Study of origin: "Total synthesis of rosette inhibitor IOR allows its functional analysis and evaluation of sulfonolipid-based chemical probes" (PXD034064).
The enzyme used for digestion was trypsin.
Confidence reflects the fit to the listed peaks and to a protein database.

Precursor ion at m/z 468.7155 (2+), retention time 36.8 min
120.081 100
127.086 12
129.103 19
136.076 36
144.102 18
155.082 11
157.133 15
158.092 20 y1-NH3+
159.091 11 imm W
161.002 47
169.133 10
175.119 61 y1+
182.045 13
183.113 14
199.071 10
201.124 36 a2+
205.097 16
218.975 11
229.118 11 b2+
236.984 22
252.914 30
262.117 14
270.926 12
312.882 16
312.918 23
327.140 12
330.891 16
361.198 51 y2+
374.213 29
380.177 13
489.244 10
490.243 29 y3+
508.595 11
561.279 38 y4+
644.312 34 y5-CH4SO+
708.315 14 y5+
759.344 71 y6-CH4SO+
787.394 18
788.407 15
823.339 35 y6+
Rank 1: IDM(ox)AEWR - 99%
Formula: C40H61N11O13S
Precursor error: -0.7 ppm
Bond coverage: 6 of 6
Protein match: Dynein (PTSG_01256, F2TZT8)
Protein positions: 3546-3552
Observed mass: 935.416 Da